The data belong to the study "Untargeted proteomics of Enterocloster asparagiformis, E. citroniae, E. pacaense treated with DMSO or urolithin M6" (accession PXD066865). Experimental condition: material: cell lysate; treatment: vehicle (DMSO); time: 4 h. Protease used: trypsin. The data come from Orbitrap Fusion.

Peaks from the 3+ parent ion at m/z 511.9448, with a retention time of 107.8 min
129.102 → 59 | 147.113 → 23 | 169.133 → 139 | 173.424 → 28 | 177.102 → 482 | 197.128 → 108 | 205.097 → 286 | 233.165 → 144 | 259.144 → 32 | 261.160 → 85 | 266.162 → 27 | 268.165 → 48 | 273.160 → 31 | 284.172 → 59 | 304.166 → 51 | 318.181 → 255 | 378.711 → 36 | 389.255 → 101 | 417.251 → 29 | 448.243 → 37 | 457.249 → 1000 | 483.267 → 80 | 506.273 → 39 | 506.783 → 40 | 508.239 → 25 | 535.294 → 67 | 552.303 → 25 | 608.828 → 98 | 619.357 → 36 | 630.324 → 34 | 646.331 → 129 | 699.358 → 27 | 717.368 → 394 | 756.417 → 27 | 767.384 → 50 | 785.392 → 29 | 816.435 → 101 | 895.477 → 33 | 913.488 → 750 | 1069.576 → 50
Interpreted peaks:
y1 +K	147.113
y2 +H	284.172
y4 +AQ	483.267
y5 +Y	646.331
y6 +A	717.368
y7 +V	816.435
y8 +P	913.488
y8²⁺	457.249
y9²⁺ +V	506.783
y10 +G	1069.576
y10²⁺	535.294
y11²⁺ +F	608.828
b2 +GF	205.097
b3 +I	318.181
y1-H2O	129.102
y2-H2O	266.162
a2	177.102
precursor-NH3³⁺	506.273
int. VP-CO	169.133
int. VP	197.128
int. FI-CO	233.165
int. FI	261.160
int. PVA	268.165
int. FGV	304.166
int. IFGV	417.251
int. PVAYAQ	630.324
Best match: GFIFGVPVAYAQHK
Assignment confidence: 0.99
Could also be: none in contention
Modified residues: none; Formula: C75H108N18O17; Calculated mass: 1532.8140 Da; Error: -0.9 ppm; Cleavages seen: 11 of 13; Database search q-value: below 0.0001; Residues whose order the peaks leave open: G1-F2, A11-Q12